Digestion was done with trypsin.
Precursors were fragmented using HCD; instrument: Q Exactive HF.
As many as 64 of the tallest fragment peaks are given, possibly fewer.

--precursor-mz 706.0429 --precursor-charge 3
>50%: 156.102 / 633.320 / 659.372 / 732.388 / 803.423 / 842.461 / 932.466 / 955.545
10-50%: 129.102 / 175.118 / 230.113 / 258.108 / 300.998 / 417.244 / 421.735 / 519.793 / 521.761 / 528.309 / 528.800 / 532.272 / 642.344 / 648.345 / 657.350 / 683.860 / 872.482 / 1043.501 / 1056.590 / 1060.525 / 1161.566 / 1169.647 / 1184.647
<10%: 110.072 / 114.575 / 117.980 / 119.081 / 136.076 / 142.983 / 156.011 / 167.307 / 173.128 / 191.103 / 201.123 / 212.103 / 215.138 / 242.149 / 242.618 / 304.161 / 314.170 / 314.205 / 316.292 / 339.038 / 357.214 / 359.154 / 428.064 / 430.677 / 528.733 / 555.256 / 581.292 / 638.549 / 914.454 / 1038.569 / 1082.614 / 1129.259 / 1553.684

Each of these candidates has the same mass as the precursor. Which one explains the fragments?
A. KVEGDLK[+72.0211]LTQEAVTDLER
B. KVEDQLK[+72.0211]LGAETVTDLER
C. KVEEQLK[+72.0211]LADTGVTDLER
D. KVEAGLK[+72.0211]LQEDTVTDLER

Pick A, KVEGDLK[+72.0211]LTQEAVTDLER. Number of matched b and y ions: 20 for A, 8 for B, 7 for C and 8 for D.

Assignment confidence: 90%
Peak labels:
* 173.128 = int. VT-CO
* 175.118 = y(1)
* 201.123 = int. VT
* 212.103 = int. TQ-H2O
* 215.138 = int. LT
* 230.113 = int. TQ
* 258.108 = int. QE
* 304.161 = y(2)
* 314.205 = int. LK[+72.0211]
* 357.214 = b(3)
* 359.154 = int. TQE
* 417.244 = y(3)
* 421.735 = b(7)^2
* 519.793 = b(9)-H2O^2
* 521.761 = y(9)-H2O^2
* 528.800 = b(9)^2
* 532.272 = y(4)
* 581.292 = y(10)^2
* 633.320 = y(5)
* 642.344 = b(6)
* 648.345 = b(11)-H2O^2
* 657.350 = b(11)^2
* 683.860 = b(12)-H2O^2
* 732.388 = y(6)
* 803.423 = y(7)
* 842.461 = b(7)
* 914.454 = y(8)-H2O
* 932.466 = y(8)
* 955.545 = b(8)
* 1043.501 = y(9)-NH3
* 1056.590 = b(9)
* 1060.525 = y(9)
* 1161.566 = y(10)
* 1184.647 = b(10)